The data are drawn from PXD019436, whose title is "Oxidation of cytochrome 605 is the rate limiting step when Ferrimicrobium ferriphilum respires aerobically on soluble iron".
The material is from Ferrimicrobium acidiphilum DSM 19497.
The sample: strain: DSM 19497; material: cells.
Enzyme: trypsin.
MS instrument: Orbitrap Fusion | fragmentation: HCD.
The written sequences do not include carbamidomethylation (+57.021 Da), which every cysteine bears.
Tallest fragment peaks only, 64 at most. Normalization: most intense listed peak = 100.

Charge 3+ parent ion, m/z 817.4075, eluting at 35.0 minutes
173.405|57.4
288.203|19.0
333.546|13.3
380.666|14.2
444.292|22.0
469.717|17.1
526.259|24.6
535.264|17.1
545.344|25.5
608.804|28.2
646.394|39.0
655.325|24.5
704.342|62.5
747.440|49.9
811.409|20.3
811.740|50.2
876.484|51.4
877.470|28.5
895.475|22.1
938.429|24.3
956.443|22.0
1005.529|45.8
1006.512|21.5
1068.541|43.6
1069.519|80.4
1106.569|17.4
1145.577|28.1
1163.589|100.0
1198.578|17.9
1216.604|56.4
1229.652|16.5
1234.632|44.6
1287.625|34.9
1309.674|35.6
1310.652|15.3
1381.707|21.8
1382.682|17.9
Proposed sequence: ERPEQ(deam)VESIFAGTEETTTGVIR 0.85 / something else 0.15
Modifications: deamidation on Q5 | Formula: C104H168N28O40 | Precursor error: +1.4 ppm | Protein: Adenosylhomocysteinase (ahcY, A0A0D8FXT6) | Position in protein: 136-157
Annotated peaks:
- 288.203: y2
- 444.292: y4
- 469.717: b8-H2O²⁺
- 526.259: b9-H2O²⁺
- 535.264: b9²⁺
- 545.344: y5
- 608.804: b10²⁺
- 646.394: y6
- 747.440: y7
- 811.409: p-H2O³⁺
- 811.740: p-NH3³⁺
- 876.484: y8
- 938.429: b8-H2O
- 956.443: b8
- 1005.529: y9
- 1069.519: b9
- 1106.569: y10
- 1145.577: y11-H2O
- 1163.589: y11
- 1198.578: b10-H2O
- 1216.604: b10
- 1234.632: y12
- 1287.625: b11
- 1381.707: y13